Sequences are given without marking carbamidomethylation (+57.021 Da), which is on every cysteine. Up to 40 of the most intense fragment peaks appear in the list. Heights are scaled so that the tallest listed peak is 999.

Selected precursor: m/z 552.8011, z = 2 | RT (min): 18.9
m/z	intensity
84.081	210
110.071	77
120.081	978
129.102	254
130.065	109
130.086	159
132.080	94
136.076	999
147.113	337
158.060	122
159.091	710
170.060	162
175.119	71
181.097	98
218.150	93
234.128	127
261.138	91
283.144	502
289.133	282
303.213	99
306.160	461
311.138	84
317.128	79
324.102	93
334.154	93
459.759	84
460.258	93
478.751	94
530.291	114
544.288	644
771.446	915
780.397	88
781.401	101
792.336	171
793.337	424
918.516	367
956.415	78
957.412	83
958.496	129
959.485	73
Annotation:
y1	147.113
y7	771.446
y8	918.516
y8(2+)	459.759
b2	334.154
b8	958.496
y1-18	129.102
y1-17	130.086
a2	306.160
parent-17(2+)	544.288
K-17 immonium	84.081
F immonium	120.081
W immonium	159.091
y8(2+) isotope	460.258
Leading candidate: WFGERPGKK [0.90]
Molecular formula: C52H77N15O12; Monoisotopic mass: 1103.5876 Da; Neutral mass: 1103.588 Da; Residues the ladder does not order: G3-K8

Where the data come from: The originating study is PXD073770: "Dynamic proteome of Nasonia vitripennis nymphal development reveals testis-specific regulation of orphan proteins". The biological material was derived from Nasonia vitripennis. Digestion was done with trypsin. MS used: Q Exactive HF.